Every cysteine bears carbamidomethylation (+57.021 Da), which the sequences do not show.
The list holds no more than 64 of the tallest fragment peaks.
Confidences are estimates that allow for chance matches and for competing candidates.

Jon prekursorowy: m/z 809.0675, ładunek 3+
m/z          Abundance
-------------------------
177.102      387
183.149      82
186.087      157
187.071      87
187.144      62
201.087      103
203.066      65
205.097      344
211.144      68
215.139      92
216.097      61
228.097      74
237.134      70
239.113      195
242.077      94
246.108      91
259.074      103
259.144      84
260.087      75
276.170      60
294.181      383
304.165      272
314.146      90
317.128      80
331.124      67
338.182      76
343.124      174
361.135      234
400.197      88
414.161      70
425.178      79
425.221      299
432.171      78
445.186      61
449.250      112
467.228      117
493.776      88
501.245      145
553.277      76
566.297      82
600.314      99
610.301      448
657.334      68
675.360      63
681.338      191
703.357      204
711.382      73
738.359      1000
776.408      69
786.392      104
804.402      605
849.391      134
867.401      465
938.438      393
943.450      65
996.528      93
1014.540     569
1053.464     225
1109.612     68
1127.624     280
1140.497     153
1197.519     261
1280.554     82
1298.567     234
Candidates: {"GFVYVHTPIITGSDAEGAGQMFK": 0.99}
Mods: none; Formula: C110H165N27O33S; Error: +0.9 ppm; Explained intensity: 90%; Cleavages seen: 19 of 22; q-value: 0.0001; From protein: Asparagine--tRNA ligase (asnS, A3DBI2); Protein positions: 154-176; Neutral mass: 2424.181 Da; Residues the ladder does not order: G1-F2, P8-I9, F22-K23
Peak identities: y2 (294.181), y3 (425.221), y4 (553.277), y5 (610.301), y6 (681.338), y7 (738.359), y8 (867.401), y9 (938.438), y10 (1053.464), y11 (1140.497), y12 (1197.519), y13 (1298.567), b2 (205.097), b3 (304.165), b4 (467.228), b5 (566.297), b6 (703.357), b7 (804.402), b9 (1014.540), b10 (1127.624), y8-H2O (849.391), y13-H2O (1280.554), b7-H2O (786.392), b9-H2O (996.528), b10-H2O (1109.612), a2 (177.102), a3 (276.170), a6 (675.360), a7 (776.408), internal-PI-CO (183.149), internal-GQ (186.087), internal-DA (187.071), internal-IT-CO (187.144), internal-AE (201.087), internal-SD (203.066), internal-PI (211.144), internal-IT (215.139), internal-TGS-H2O (228.097), internal-VH (237.134), internal-HT (239.113), internal-GSD-H2O (242.077), internal-TGS (246.108), internal-GSD (260.087), internal-GAGQ (314.146), internal-GQM (317.128), internal-GSDA (331.124), internal-VHT (338.182), internal-TGSD (361.135), internal-YVH (400.197), internal-HTPI (449.250), internal-YVHT (501.245)

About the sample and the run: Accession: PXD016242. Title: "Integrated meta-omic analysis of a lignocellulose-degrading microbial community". The sample: organism: SEM1b microbial consortium (Ruminiclostridium thermocellum, Coprothermobacter proteolyticus, Methanothermobacter thermautotrophicus and others); material: cells from culture; medium: spruce cellulose medium; time: 18 h. Protein cleavage by trypsin. The peptide ions were fragmented by HCD; the mass spectrometer was Q Exactive.